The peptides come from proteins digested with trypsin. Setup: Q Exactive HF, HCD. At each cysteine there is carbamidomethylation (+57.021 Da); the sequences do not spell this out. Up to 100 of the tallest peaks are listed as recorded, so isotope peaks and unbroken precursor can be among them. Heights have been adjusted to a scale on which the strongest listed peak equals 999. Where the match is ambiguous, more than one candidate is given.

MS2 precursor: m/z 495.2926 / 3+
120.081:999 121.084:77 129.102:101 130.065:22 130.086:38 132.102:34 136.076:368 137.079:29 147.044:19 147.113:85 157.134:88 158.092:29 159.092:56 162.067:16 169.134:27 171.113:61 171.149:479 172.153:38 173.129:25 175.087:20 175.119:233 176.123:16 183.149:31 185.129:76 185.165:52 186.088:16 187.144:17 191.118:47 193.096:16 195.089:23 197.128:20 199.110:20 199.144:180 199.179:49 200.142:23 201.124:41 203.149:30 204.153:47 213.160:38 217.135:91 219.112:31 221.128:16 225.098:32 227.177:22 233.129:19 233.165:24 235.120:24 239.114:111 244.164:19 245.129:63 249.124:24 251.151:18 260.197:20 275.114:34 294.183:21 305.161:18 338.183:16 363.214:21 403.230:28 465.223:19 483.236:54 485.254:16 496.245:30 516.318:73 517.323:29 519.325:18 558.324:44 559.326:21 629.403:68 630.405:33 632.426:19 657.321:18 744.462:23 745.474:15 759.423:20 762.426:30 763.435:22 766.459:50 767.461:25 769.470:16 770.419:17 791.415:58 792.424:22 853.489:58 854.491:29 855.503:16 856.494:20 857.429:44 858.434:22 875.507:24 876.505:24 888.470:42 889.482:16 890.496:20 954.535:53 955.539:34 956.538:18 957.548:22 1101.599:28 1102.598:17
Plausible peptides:
1) VVLAFTSHIIIDR | 0.99
Matched intensity: 57%
Bond coverage: 9 of 12
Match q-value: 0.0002
Order taken from the database: L3-A4, I11-D12
Annotation: {"175.119": "y_1", "403.230": "y_3", "516.318": "y_4", "629.403": "y_5", "766.459": "y_6", "853.489": "y_7", "954.535": "y_8", "1101.599": "y_9", "199.144": "b_2", "158.092": "y_1-NH3", "171.149": "a_2", "157.134": "internal LA-CO", "185.129": "internal LA", "185.165": "internal VL-CO", "191.118": "internal AF-CO", "199.179": "internal II-CO", "213.160": "internal VL", "219.112": "internal AF", "221.128": "internal FT-CO", "225.098": "internal SH", "227.177": "internal II", "249.124": "internal FT", "251.151": "internal HI", "338.183": "internal SHI", "120.081": "imm F", "121.084": "imm F M+1", "172.153": "a_2 M+1", "176.123": "y_1 M+1", "517.323": "y_4 M+1", "630.405": "y_5 M+1", "767.461": "y_6 M+1", "854.491": "y_7 M+1", "955.539": "y_8 M+1", "956.538": "y_8 M+2", "1102.598": "y_9 M+1"}